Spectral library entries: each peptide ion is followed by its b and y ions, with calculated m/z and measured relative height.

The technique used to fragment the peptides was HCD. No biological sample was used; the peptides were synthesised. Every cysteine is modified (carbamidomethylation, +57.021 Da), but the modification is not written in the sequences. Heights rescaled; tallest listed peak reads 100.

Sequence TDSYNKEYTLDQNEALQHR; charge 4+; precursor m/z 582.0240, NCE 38
156.593 1 y2^2+
175.119 53 y1
217.082 61 b2
277.164 3 y4^2+
304.114 11 b3
312.178 49 y2
312.682 6 y5^2+
355.161 3 b6^2+
377.204 2 y6^2+
434.225 7 y7^2+
440.236 66 y3
467.177 2 b4
498.254 4 y8^2+
553.320 77 y4
555.768 11 y9^2+
581.220 2 b5
582.292 19 y14^3+
612.310 7 y10^2+
624.358 100 y5
662.834 5 y11^2+
709.315 4 b6
744.365 4 y12^2+
753.400 49 y6
838.358 14 b7
867.443 46 y7
995.502 17 y8
1001.421 7 b8
1102.469 3 b9
1110.529 22 y9
1112.517 2 y18^2+
1223.613 5 y10
1324.660 3 y11
1487.724 2 y12

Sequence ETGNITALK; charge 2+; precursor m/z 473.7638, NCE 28
147.113 63 y1
231.098 11 b2
260.197 25 y2
331.234 43 y3
358.719 6 y7^2+
409.243 13 y8^2+
432.282 100 y4
545.366 52 y5
659.409 10 y6
716.430 54 y7
817.478 8 y8

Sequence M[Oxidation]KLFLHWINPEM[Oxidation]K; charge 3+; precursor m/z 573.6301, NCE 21
147.113 16 y1
276.138 23 b2
294.148 40 y2
389.222 12 b3
393.720 100 b6^2+
467.229 35 y7^2+
486.760 92 b7^2+
520.244 35 y4
535.758 24 y8^2+
543.302 81 b8^2+
592.300 7 y9^2+
600.323 56 b9^2+
634.286 70 y5
649.374 14 b5
665.834 34 y10^2+
713.371 59 b11^2+
722.376 87 y11^2+
747.371 65 y6
786.424 61 y12^2+
786.433 61 b6
786.889 27 b12^2+
933.450 54 y7
1199.639 5 b9

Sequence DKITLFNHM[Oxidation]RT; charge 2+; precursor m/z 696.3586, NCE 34
120.066 5 y1
244.129 100 b2
276.167 13 y2
357.213 63 b3
411.190 4 y6^2+
423.202 10 y3
458.261 22 b4
467.732 5 y7^2+
518.256 16 y8^2+
560.261 14 y4
571.345 7 b5
574.798 12 y9^2+
636.830 5 b10^2+
638.845 11 y10^2+
674.304 20 y5
718.413 3 b6
821.372 39 y6
934.456 23 y7
969.515 3 b8
1035.504 47 y8
1148.588 12 y9

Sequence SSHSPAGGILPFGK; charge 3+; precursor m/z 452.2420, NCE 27
147.113 7 y1
204.134 10 y2
224.631 11 y4^2+
248.611 3 b5^2+
281.173 12 y5^2+
284.130 2 b6^2+
312.130 3 b3
337.715 3 y6^2+
341.151 6 b8^2+
351.203 9 y3
397.693 8 b9^2+
399.162 10 b4
448.255 100 y4
454.235 2 b10^2+
561.340 47 y5
567.252 7 b6
624.274 4 b7
674.424 6 y6
681.295 43 b8
731.445 4 y7
788.466 9 y8
794.379 34 b9
907.463 3 b10

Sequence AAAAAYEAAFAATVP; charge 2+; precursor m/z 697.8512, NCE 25
116.071 100 y1
143.081 16 b2
214.119 22 b3
285.156 29 b4
356.193 35 b5
605.329 12 y6
648.299 17 b7
719.336 30 b8
790.373 27 b9
937.441 46 b10
1008.479 48 b11
1079.516 23 b12

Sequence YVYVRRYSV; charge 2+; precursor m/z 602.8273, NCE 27
118.086 6 y1
205.118 21 y2
263.139 100 b2
419.240 39 b6^2+
426.202 22 b3
471.761 26 y7^2+
500.772 23 b7^2+
524.283 24 y4
525.271 8 b4
544.288 56 b8^2+
681.372 18 b5
942.516 9 y7

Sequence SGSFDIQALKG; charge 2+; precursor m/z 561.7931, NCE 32
145.061 58 b2
204.134 83 y2
232.093 46 b3
315.203 3 y6^2+
317.218 28 y3
388.255 42 y4
446.250 3 y8^2+
494.188 20 b5
516.314 40 y5
607.272 6 b6
629.398 53 y6
744.425 100 y7
806.368 10 b8
891.493 53 y8
978.525 26 y9
1035.547 10 y10